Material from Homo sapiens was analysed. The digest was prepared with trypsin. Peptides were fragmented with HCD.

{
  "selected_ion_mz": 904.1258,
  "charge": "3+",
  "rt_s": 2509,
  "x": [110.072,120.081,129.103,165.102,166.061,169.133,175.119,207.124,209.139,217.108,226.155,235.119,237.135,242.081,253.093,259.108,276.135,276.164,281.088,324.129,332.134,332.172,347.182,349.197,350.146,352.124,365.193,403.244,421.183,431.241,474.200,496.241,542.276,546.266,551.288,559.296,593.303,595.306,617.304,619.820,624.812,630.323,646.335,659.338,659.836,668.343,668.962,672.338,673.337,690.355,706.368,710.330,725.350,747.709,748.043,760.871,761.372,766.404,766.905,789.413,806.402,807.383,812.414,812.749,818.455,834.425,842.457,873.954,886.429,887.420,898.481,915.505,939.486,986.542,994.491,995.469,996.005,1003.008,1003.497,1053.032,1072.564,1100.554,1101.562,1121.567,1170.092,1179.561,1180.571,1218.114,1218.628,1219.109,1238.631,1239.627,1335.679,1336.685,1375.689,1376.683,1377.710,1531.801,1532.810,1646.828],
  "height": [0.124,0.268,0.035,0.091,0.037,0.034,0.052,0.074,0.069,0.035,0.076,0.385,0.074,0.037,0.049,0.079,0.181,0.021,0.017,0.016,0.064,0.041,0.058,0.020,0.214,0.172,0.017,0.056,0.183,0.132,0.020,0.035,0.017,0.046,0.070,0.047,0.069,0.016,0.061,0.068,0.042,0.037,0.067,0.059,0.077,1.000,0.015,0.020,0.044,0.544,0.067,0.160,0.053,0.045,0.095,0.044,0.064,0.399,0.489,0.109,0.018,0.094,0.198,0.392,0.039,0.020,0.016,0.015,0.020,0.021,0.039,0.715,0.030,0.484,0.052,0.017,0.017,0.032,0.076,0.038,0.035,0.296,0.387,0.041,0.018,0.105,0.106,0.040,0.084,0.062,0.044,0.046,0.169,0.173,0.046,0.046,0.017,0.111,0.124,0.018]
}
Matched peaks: 175.119 y1, 276.164 y2, 593.303 y5, 690.355 y6, 818.455 y7, 915.505 y8, 986.542 y9, 1101.562 y10, 551.288 y10^2, 1238.631 y11, 619.820 y11^2, 1335.679 y12, 668.343 y12^2, 1531.801 y14, 766.404 y14^2, 1646.828 y15, 1003.008 y18^2, 812.414 y22^3, 276.135 b2, 706.368 b6, 834.425 b7, 1179.561 b10, 1375.689 b12, 1218.114 b22^2, 673.337 y6-NH3, 898.481 y8-NH3, 659.338 y12-H2O^2, 659.836 y12-NH3^2, 994.491 y18-NH3^2, 259.108 b2-NH3, 207.124 int. PH-CO, 209.139 int. HV-CO, 226.155 int. PK, 235.119 int. PH, 237.135 int. HV, 253.093 int. HD, 324.129 int. HDA, 332.172 int. PPH, 350.146 int. PHD, 365.193 int. HVQ, 421.183 int. PHDA, 431.241 int. PPHV, 474.200 int. QMVD, 546.266 int. PVPHD, 559.296 int. PPHVQ, 617.304 int. PVPHDA, 646.335 int. PHDAPK, 110.072 imm H, 120.081 imm F, 766.905 y14^2 isotope, 812.749 y22^3 isotope, 1180.571 b10 isotope, 1239.627 y11 isotope, 1336.685 y12 isotope, 1376.683 b12 isotope, 1532.810 y14 isotope
Top candidate: FQPPHVQMVDPVPHDAPKPPGYTR
Match probability: 99%
Runners-up: n/a
Matched intensity: 79%
Bonds covered: 15 of 23
Protein: Metallophosphoesterase domain-containing protein 1 (MPPED1, O15442)
Measured neutral mass: 2709.356 Da